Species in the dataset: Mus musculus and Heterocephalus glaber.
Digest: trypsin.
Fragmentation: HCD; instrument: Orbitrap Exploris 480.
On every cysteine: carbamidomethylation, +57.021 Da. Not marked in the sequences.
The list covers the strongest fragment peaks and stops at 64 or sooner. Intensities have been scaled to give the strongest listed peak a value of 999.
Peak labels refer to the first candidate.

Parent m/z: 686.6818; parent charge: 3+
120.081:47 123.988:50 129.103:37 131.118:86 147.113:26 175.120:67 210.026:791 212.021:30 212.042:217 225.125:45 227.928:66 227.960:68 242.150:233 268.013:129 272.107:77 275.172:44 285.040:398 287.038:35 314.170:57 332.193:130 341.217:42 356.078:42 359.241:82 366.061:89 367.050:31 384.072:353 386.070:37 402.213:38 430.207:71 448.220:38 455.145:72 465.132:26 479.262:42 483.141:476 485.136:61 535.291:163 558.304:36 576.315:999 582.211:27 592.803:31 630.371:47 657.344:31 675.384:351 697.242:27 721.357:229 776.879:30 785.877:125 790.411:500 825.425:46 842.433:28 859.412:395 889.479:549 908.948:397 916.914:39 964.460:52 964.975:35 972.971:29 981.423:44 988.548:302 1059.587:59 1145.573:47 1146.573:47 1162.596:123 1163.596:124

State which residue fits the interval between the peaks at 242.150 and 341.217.
Taking the difference yields 99.067, in agreement with valine (V), residue mass 99.068.

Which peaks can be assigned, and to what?
175.12: y1 +R
359.24: y3 +AL
630.37: y5 +RD
535.29: y9(2+)
592.80: y10(2+) +D
721.36: y13(2+) +GAE
785.88: y14(2+) +E
859.41: y15(2+) +F
908.95: y16(2+) +V
972.97: y17(2+) +Q
242.15: b2 +IQ
341.22: b3 +V
825.43: y7-17
776.88: y14-18(2+)
964.46: y17-17(2+)
225.13: b2-17
120.08: F immonium

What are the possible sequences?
{"IQVFEGAEDNLPDRDALR": 0.99}

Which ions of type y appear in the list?
y1, y3, y5, y9, y10, y13, y14, y15, y16 and y17.